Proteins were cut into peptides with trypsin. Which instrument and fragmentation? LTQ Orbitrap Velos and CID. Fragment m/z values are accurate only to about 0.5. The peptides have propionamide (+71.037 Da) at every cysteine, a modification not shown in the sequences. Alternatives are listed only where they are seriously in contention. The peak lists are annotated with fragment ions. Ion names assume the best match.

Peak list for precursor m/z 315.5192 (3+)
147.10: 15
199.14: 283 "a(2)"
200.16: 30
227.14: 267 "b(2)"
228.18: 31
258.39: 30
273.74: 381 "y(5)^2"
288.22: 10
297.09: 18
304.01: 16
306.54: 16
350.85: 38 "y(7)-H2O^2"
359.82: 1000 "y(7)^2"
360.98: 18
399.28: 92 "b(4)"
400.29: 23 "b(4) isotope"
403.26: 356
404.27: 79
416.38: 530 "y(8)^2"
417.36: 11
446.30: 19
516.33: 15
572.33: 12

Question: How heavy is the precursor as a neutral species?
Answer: Computed: 943.536 Da. Method: (m/z − 1.00728) × 3.

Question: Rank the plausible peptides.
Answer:
1) LLGDGKVDK	98%

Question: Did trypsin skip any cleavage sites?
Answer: Missed after K6; count 1.

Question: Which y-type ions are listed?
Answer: y5, y7 and y8.

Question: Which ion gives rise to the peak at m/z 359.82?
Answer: You are looking at y(7)^2 at m/z 359.82, which corresponds to the last 7 residues (GDGKVDK), charge 2+.

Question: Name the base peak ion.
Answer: That's y(7)^2 at m/z 359.82, in other words the last 7 residues (GDGKVDK), charge 2+.